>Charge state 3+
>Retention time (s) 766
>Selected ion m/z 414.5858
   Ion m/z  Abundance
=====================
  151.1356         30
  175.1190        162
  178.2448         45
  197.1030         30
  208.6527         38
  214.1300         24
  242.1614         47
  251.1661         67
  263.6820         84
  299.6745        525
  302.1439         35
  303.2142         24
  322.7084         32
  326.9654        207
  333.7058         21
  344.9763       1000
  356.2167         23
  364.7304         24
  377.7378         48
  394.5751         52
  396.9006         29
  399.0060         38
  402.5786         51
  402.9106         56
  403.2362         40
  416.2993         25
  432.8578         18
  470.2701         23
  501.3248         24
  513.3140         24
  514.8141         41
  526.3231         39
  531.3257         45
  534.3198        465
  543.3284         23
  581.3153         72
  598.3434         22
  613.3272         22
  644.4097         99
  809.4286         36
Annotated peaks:
ion	m/z
y1	175.1190
y2	303.2142
y3	416.2993
y3^2+	208.6527
y4	531.3257
y5	644.4097
y5^2+	322.7084
y8^2+	514.8141
b2	214.1300
b4^2+	242.1614
b5	598.3434
b5^2+	299.6745
b6^2+	356.2167
b8^2+	470.2701
b9^2+	534.3198
y4-H2O	513.3140
b2-NH3	197.1030
b5-NH3	581.3153
b7-NH3	809.4286
ID: GRIRDIDLKR (0.99)
Mass error: -0.7 ppm
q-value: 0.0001
Protein: Serine/arginine-rich splicing factor 5 (SRSF5, Q13243)
Organism: Homo sapiens
Precursor neutral mass: 1240.736 Da
Order taken from the database: G1-R2, I3-R4

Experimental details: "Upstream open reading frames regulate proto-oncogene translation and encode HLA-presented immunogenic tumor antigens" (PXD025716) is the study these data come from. In terms of species, the sample is from Homo sapiens. Sample conditions: material: CD34-enriched hematopoietic progenitor cells from mobilized blood; clinical group: benign (no hematological malignancy); extract: HLA class I peptides (W6/32 immunoaffinity); method: nano-LC-MS/MS, Orbitrap Fusion Lumos, CID, positive. These peptides were analyzed without prior protease digestion. Fragmentation used: CID.